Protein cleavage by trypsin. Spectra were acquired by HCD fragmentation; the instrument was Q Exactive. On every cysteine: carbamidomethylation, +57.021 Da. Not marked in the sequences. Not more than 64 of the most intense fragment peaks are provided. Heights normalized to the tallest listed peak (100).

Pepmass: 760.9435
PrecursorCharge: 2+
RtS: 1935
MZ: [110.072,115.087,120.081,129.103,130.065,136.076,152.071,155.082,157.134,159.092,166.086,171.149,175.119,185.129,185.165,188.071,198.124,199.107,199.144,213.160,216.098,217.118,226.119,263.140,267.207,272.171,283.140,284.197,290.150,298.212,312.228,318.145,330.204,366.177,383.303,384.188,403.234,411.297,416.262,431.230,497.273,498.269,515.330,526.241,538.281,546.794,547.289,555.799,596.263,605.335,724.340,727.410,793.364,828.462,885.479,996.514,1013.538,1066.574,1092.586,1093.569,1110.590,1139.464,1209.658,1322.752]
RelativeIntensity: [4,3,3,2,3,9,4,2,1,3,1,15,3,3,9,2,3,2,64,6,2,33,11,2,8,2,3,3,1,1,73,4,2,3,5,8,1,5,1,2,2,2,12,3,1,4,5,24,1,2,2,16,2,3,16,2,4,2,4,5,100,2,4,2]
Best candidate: VVLVPQGTPDVQLR
Assignment confidence: very strong, 99%
Competing matches: nothing close
Formula: C68H117N19O20
Precursor mass error: +0.1 ppm
Matched intensity: 78%
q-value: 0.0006
Precursor neutral mass: 1519.872 Da
Termini: one end was not made by the enzyme
Assignments:
ion	m/z
a2	171.149
y1	175.119
internal-VL-CO	185.165
internal-PQ-CO	198.124
internal-TP	199.107
b2	199.144
internal-VL	213.160
internal-PQ	226.119
internal-PQG	283.140
b3	312.228
a4	383.303
internal-PQGT	384.188
b4	411.297
y3	416.262
y9-H2O²⁺	498.269
y4	515.330
y10-H2O²⁺	546.794
y10-NH3²⁺	547.289
y10²⁺	555.799
y11²⁺	605.335
y6	727.410
y7	828.462
y8	885.479
y9-NH3	996.514
y9	1013.538
y10-H2O	1092.586
y10-NH3	1093.569
y10	1110.590
y11	1209.658
y12	1322.752